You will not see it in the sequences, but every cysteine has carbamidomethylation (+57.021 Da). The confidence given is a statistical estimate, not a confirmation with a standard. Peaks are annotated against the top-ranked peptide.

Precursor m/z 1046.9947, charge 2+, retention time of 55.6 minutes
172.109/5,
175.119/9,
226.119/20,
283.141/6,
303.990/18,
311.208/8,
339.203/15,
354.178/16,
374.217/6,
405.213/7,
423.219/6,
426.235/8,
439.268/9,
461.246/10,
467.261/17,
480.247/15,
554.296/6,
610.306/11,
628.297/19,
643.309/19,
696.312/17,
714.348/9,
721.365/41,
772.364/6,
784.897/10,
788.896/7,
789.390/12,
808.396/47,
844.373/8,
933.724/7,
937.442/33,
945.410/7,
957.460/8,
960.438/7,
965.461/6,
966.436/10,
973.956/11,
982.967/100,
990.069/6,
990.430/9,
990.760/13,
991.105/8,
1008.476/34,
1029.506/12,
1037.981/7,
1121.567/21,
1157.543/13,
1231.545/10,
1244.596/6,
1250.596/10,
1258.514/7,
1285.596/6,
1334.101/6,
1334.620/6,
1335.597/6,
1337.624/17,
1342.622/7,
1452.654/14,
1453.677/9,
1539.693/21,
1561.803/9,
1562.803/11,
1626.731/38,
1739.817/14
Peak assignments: 175.119: y_1, 374.217: y_3, 461.246: y_4, 721.365: y_6, 808.396: y_7, 937.442: y_8, 1008.476: y_9, 1121.567: y_10, 1250.596: y_11, 1337.624: y_12, 1452.654: y_13, 1539.693: y_14, 1626.731: y_15, 1739.817: y_16, 982.967: y_19++, 226.119: b_3, 283.141: b_4, 354.178: b_5, 467.261: b_6, 554.296: b_7, 1285.596: b_14, 973.956: y_19-H2O++, 439.268: a_6, 1037.981: precursor-H2O++, 339.203: int(PGAL), 426.235: int(PGALS)
Top candidate: GAPGALSSDSELAESPYSQAR (99%)
Mods: none
Monoisotopic mass: 2091.9709 Da
Error: +1.9 ppm
Backbone bonds with an ion: 17 of 20
Protein: Cingulin (CGN, F1MYN2)
Location: 104-124
Protein's organism: Bos taurus
Observed mass: 2091.975 Da
Residues the ladder does not order: G1-A2, P16-Y17, Q19-A20

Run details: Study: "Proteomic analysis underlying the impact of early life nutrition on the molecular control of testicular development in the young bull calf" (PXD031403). The sample was taken from Bos taurus. The sample: material: testes parenchyma. The digest was prepared with trypsin. Instrument and fragmentation method: Q Exactive, HCD.